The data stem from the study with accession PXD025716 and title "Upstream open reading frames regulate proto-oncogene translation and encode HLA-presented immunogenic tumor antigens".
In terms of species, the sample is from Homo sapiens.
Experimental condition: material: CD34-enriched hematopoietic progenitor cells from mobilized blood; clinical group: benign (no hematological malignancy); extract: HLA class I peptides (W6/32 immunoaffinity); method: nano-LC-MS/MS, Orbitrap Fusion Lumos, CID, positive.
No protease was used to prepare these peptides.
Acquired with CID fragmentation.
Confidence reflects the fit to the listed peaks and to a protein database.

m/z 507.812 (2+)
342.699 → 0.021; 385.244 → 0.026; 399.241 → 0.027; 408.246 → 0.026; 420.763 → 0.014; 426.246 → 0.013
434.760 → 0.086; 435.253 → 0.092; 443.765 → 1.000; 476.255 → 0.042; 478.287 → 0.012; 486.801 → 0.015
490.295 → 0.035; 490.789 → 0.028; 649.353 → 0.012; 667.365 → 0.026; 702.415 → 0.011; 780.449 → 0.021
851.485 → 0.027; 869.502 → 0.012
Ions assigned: 702.42 y7; 342.70 b6^2+; 399.24 b7^2+; 434.76 b8^2+; 420.76 y8-H2O^2+; 667.37 b6-NH3; 780.45 b7-NH3; 851.49 b8-NH3; 426.25 b8-NH3^2+
Interpretation: RRNLGSIAK (99%)
PTMs: none
Theoretical neutral mass: 1013.6094 Da
Matched intensity: 16%
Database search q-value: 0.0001
Protein match: Ras GTPase-activating-like protein IQGAP1 (IQGAP1, P46940)
Residues: 1222-1230
Measured neutral mass: 1013.609 Da